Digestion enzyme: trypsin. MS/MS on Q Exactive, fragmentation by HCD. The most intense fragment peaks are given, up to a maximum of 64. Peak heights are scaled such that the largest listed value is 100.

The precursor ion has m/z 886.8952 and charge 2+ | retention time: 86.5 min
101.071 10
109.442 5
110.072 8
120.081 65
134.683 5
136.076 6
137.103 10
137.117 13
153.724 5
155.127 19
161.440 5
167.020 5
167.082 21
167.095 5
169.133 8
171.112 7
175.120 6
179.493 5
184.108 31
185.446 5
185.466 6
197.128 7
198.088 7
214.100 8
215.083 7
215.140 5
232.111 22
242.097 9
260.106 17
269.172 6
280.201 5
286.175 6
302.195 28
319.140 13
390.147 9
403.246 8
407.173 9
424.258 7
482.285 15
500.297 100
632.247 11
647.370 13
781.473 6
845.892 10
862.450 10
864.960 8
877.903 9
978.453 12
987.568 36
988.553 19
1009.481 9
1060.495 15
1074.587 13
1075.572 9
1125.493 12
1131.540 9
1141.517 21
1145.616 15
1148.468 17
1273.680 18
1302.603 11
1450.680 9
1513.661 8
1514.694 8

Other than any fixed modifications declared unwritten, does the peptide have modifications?
Yes. Modification list: oxidation on M8 and a heavy SILAC label on K15.

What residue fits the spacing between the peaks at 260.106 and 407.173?
The peaks are 147.067 apart, matching phenylalanine (F) with residue mass 147.068.

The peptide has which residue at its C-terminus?
Lysine (K).

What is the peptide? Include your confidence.
QMFGNADM(ox)NTFPTFK(+8) - 99%

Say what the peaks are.
101.071 -> a1; 120.081 -> imm F; 137.117 -> y1-H2O; 155.127 -> y1; 232.111 -> a2; 242.097 -> b2-H2O; 260.106 -> b2; 302.195 -> y2; 319.140 -> FGN internal; 390.147 -> b3-NH3; 403.246 -> y3; 407.173 -> b3; 482.285 -> y4-H2O; 500.297 -> y4; 632.247 -> b6-NH3; 647.370 -> y5; 862.450 -> y7; 877.903 -> precursor-H2O++; 1009.481 -> y8; 1513.661 -> y13

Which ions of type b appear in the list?
b2 and b3.

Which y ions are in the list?
y1, y2, y3, y4, y5, y7, y8 and y13.